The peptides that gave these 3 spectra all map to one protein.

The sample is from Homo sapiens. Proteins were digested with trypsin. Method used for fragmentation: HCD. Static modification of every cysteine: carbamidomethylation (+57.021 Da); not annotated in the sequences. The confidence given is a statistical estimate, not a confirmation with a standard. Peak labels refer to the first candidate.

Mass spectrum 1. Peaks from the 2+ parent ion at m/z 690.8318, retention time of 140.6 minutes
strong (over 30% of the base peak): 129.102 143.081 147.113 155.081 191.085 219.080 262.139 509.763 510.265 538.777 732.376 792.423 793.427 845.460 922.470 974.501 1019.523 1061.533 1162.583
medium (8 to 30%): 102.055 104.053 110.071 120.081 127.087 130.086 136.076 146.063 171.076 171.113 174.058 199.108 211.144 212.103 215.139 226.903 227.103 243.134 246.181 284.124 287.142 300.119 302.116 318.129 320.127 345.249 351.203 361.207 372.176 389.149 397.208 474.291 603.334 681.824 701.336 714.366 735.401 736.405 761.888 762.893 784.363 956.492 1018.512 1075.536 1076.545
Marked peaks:
147.113 → y1
262.139 → y2
361.207 → y3
474.291 → y4
603.334 → y5
732.376 → y6
845.460 → y7
974.501 → y8
1061.533 → y9
1162.583 → y10
219.080 → b2
320.127 → b3
129.102 → y1-H2O
130.086 → y1-NH3
714.366 → y6-H2O
956.492 → y8-H2O
302.116 → b3-H2O
389.149 → b4-H2O
191.085 → a2
681.824 → precursor-H2O^2+
215.139 → internal EL-CO
243.134 → internal EL
300.119 → internal TSE-H2O
318.129 → internal TSE
372.176 → internal ELE
102.055 → imm. E
104.053 → imm. M
Sequence: SMTSELEELVDK (very strong)

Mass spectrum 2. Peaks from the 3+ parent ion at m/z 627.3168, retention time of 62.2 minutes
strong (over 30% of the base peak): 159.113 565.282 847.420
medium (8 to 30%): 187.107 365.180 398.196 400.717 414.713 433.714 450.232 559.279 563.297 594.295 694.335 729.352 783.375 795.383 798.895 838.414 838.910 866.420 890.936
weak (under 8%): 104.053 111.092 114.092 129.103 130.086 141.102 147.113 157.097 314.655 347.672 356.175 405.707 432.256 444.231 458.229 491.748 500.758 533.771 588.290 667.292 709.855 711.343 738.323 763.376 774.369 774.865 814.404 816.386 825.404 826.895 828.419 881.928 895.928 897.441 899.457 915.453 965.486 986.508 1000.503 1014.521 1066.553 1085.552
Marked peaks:
147.113 → y1
432.256 → y3
563.297 → y4
694.335 → y5
347.672 → y5^2+
795.383 → y6
398.196 → y6^2+
866.420 → y7
433.714 → y7^2+
965.486 → y8
533.771 → y9^2+
763.376 → y13^2+
798.895 → y14^2+
847.420 → y15^2+
565.282 → y15^3+
890.936 → y16^2+
594.295 → y16^3+
187.107 → b2
814.404 → b8
915.453 → b9
458.229 → b9^2+
1014.521 → b10
1085.552 → b11
129.103 → y1-H2O
130.086 → y1-NH3
838.414 → y15-H2O^2+
838.910 → y15-NH3^2+
881.928 → y16-H2O^2+
897.441 → b9-H2O
159.113 → a2
104.053 → imm. M
Sequence: VSPATRSDTVATMMREK (very strong)

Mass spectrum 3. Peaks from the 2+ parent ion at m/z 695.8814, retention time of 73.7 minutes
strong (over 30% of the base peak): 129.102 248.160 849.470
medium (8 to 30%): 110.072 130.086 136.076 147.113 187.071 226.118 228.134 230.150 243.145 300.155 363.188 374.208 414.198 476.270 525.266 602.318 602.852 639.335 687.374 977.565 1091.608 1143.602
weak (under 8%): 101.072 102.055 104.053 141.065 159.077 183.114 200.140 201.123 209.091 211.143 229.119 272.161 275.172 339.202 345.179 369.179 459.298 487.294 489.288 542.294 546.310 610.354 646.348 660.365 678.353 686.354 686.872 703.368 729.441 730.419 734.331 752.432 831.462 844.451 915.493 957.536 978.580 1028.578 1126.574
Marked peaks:
147.113 → y1
248.160 → y2
363.188 → y3
476.270 → y4
849.470 → y7
977.565 → y8
489.288 → y8^2+
1091.608 → y9
546.310 → y9^2+
602.852 → y10^2+
660.365 → y11^2+
187.071 → b2
300.155 → b3
414.198 → b4
542.294 → b5
752.432 → b7
915.493 → b8
1028.578 → b9
1143.602 → b10
129.102 → y1-H2O
130.086 → y1-NH3
230.150 → y2-H2O
345.179 → y3-H2O
831.462 → y7-H2O
525.266 → b5-NH3
1126.574 → b10-NH3
159.077 → a2
272.161 → a3
686.872 → precursor-H2O^2+
687.374 → precursor-NH3^2+
200.140 → internal LN-CO
201.123 → internal DL-CO
211.143 → internal PL
228.134 → internal LN
229.119 → internal DL
243.145 → internal NK
374.208 → internal PLY
487.294 → internal PLYI
602.318 → internal PLYID
703.368 → internal PLYIDT
136.076 → imm. Y
Sequence: ADLNKPLYIDTK (very strong)

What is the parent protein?
SH3 and multiple ankyrin repeat domains protein 2 (SHANK2, Q9UPX8).